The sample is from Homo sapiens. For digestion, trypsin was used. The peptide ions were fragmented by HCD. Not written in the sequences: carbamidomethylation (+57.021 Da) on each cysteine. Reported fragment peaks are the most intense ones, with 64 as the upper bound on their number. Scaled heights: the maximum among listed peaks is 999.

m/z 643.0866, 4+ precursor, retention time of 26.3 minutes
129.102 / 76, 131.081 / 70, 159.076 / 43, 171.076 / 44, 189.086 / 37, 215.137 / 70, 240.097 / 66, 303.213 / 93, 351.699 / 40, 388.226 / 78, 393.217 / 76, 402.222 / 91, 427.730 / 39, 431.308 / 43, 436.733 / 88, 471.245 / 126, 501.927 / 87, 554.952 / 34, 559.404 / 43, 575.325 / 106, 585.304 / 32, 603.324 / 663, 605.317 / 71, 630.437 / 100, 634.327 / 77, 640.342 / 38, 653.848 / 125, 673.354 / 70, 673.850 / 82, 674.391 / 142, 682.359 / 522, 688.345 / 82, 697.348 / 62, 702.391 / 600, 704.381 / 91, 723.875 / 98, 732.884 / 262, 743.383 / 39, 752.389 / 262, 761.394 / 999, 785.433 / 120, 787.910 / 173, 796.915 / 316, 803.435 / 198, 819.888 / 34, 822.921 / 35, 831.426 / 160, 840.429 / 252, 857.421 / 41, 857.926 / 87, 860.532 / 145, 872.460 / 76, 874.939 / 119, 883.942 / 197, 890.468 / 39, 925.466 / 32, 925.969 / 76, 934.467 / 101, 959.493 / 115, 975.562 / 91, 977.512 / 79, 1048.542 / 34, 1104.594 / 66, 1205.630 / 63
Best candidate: ERFGIVTSSAGTGTTEDTEAKKRK (99%)
Calculated mass: 2568.3144 Da; Mass error: +1.1 ppm; Explained intensity: 85%; Precursor neutral mass: 2568.317 Da
Fragment assignments:
129.102 / 76 "y1-H2O", 131.081 / 70 "internal SA-CO", 159.076 / 43 "internal SA", 171.076 / 44 "internal TS-H2O", 189.086 / 37 "internal TS", 215.137 / 70 "unknown", 240.097 / 66 "unknown", 303.213 / 93 "y2", 351.699 / 40 "b6++", 388.226 / 78 "unknown", 393.217 / 76 "b7-H2O++", 402.222 / 91 "b7++", 427.730 / 39 "unknown", 431.308 / 43 "y3", 436.733 / 88 "b8-H2O++", 471.245 / 126 "unknown", 501.927 / 87 "unknown", 554.952 / 34 "unknown", 559.404 / 43 "y4", 575.325 / 106 "a5", 585.304 / 32 "b5-H2O", 603.324 / 663 "b5", 605.317 / 71 "unknown", 630.437 / 100 "y5", 634.327 / 77 "unknown", 640.342 / 38 "unknown", 653.848 / 125 "y11++", 673.354 / 70 "y12-H2O++", 673.850 / 82 "y12-H2O++ 13C", 674.391 / 142 "unknown", 682.359 / 522 "y12++", 688.345 / 82 "unknown", 697.348 / 62 "unknown", 702.391 / 600 "b6", 704.381 / 91 "unknown", 723.875 / 98 "y13-H2O++", 732.884 / 262 "y13++", 743.383 / 39 "unknown", 752.389 / 262 "y14-H2O++", 761.394 / 999 "y14++", 785.433 / 120 "b7-H2O", 787.910 / 173 "y15-H2O++", 796.915 / 316 "y15++", 803.435 / 198 "b7", 819.888 / 34 "unknown", 822.921 / 35 "unknown", 831.426 / 160 "y16-H2O++", 840.429 / 252 "y16++", 857.421 / 41 "unknown", 857.926 / 87 "unknown", 860.532 / 145 "y7", 872.460 / 76 "b8-H2O", 874.939 / 119 "y17-H2O++", 883.942 / 197 "y17++", 890.468 / 39 "b8", 925.466 / 32 "y18-H2O++", 925.969 / 76 "y18-NH3++", 934.467 / 101 "y18++", 959.493 / 115 "b9-H2O", 975.562 / 91 "y8", 977.512 / 79 "b9", 1048.542 / 34 "b10", 1104.594 / 66 "y9", 1205.630 / 63 "y10"